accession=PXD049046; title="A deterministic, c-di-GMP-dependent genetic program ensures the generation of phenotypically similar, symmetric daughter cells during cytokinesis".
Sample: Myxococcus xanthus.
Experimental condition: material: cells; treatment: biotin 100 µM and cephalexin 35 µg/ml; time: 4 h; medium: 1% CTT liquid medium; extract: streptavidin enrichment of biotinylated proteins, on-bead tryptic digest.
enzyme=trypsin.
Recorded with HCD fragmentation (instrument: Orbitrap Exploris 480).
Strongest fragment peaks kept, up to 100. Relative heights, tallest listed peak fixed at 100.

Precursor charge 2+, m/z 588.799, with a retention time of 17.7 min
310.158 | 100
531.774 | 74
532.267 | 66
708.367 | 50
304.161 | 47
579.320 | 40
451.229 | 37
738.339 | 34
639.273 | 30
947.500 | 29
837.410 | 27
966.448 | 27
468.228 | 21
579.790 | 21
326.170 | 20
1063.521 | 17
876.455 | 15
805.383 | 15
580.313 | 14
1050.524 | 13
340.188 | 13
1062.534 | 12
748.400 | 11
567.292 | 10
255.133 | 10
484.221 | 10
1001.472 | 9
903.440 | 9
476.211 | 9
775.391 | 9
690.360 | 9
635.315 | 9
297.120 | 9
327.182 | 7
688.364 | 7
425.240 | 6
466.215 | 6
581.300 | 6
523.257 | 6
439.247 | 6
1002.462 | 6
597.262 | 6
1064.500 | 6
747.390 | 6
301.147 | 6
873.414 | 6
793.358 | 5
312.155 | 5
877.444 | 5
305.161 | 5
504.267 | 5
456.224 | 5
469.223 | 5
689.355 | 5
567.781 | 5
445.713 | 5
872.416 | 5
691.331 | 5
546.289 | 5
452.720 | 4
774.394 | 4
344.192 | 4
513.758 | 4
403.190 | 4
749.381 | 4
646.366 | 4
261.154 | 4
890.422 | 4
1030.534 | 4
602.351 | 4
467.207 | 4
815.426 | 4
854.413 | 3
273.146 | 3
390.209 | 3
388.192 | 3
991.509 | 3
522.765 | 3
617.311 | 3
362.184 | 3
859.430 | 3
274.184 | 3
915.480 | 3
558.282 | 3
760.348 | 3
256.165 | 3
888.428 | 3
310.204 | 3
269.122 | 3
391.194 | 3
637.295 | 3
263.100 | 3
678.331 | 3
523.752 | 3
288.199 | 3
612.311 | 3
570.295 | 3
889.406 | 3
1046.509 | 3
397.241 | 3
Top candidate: LPEVVYGDER (0.99)
Modified residues: none | Monoisotopic mass: 1175.5823 Da | Explained intensity: 25% | Backbone bonds with an ion: 8 of 9 | Organism: Myxococcus xanthus | Stretches of unproven order: G7-D8
Peak labels: 304.161 [y2], 326.170 [int(PEV)], 340.188 [b3], 425.240 [int(PEVV)], 439.247 [b4], 476.211 [y4], 523.257 [y9-H2O 2+], 523.752 [y9-NH3 2+], 579.790 [parent-H2O 2+], 639.273 [y5], 738.339 [y6], 837.410 [y7], 966.448 [y8], 1002.462 [b9], 1063.521 [y9]
Likely interfering peptide: TQAQLMLTDR (2+, m/z 588.80): 391.194 [y3], 635.315 [y5], 748.400 [y6], 876.455 [y7], 947.500 [y8]